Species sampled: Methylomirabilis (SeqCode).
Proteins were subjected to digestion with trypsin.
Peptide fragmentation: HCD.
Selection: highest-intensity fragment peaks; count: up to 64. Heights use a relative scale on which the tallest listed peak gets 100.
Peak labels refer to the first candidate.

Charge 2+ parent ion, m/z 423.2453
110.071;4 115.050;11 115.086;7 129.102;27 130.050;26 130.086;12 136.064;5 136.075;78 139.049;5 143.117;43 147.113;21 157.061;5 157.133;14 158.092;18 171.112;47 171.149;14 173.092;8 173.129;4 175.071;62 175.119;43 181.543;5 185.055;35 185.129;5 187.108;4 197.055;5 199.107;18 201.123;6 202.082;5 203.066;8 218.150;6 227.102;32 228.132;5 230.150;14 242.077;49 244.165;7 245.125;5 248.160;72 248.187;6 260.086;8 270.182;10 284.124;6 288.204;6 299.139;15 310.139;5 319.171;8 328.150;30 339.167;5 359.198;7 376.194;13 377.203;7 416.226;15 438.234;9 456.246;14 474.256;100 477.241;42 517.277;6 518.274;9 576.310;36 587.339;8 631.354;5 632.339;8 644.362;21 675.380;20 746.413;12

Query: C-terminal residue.
Arginine, written R.

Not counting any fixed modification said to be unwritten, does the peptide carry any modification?
No modifications to list.

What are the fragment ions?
{"175.12": "y1+", "319.17": "y3+", "376.19": "y4+", "477.24": "y5+", "576.31": "y6+", "675.38": "y7+", "746.41": "y8+", "171.11": "b2+", "270.18": "b3+", "158.09": "y1-NH3+", "245.13": "y2-NH3+", "143.12": "a2+", "202.08": "int. GGS"}

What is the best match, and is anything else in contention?
VAVVTGGSR
Conf.: 0.99

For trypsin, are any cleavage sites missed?
None were missed.